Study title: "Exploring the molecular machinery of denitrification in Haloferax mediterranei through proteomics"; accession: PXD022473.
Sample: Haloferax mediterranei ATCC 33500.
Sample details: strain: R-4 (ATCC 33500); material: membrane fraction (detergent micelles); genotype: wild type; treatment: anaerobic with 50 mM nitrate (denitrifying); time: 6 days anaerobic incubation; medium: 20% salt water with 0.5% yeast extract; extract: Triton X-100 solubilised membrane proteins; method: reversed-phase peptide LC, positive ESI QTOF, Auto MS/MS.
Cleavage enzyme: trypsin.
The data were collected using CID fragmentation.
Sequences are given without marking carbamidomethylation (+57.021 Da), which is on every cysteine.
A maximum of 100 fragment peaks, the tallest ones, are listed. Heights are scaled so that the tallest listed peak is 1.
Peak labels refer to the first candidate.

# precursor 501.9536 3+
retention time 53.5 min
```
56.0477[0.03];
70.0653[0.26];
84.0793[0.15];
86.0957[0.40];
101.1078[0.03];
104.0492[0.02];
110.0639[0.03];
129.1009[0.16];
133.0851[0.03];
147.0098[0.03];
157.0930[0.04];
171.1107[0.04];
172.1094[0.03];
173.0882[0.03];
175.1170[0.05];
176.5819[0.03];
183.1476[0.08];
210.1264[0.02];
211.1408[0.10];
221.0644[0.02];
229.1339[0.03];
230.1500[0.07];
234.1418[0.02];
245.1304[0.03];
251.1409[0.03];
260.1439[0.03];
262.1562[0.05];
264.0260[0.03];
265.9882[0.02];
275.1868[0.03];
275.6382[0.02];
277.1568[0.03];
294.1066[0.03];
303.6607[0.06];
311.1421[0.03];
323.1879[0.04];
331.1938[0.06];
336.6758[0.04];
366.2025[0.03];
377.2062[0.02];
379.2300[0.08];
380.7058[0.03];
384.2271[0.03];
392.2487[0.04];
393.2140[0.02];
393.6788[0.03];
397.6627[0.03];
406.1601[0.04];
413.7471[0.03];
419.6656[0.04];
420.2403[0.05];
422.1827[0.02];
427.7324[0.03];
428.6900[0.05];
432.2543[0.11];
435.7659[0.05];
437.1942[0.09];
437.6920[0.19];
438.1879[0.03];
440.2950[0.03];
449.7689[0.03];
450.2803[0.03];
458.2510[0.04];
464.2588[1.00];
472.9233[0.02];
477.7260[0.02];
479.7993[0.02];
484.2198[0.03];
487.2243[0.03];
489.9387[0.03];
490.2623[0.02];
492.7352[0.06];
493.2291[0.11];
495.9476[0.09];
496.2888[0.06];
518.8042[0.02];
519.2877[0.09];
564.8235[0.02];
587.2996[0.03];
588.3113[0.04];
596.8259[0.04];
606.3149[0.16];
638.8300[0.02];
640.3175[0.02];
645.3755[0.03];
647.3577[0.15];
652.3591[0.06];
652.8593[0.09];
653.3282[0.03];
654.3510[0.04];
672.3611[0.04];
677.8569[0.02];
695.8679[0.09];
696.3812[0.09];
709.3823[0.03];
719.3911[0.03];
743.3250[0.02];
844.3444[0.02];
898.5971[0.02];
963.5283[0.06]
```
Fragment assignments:
ion	m/z
y1	175.1170
y2	262.1562
y4	432.2543
y5	519.2877
y5²⁺	260.1439
y6	606.3149
y6²⁺	303.6607
y7	719.3911
y9	963.5283
y11²⁺	596.8259
y12²⁺	647.3577
y13²⁺	695.8679
y13³⁺	464.2588
b2	211.1408
b8²⁺	449.7689
y5-H2O²⁺	251.1409
y6-H2O	588.3113
y12-NH3²⁺	638.8300
b7-H2O²⁺	384.2271
a2	183.1476
precursor-H2O³⁺	495.9476
precursor-NH3³⁺	496.2888
int(TTK)	331.1938
int(PTTKPF)	672.3611
Imm-P	70.0653
Imm-K-NH3	84.0793
Imm-L/I	86.0957
Imm-K	101.1078
Peptide call: LPTTKPFISSGISR
Reliability: confident
Modified residues: none; Elemental formula: C68H114N18O20; Calculated mass: 1502.8457 Da; Error: -4.5 ppm; Cleavages seen: 10 of 13; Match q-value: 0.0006; Protein match: Alpha/beta hydrolase (HFX_1650, I3R546); Location: 130-143; Observed mass: 1502.839 Da; Order not fixed by the main ion series: T4-K5, P6-F7, G11-I12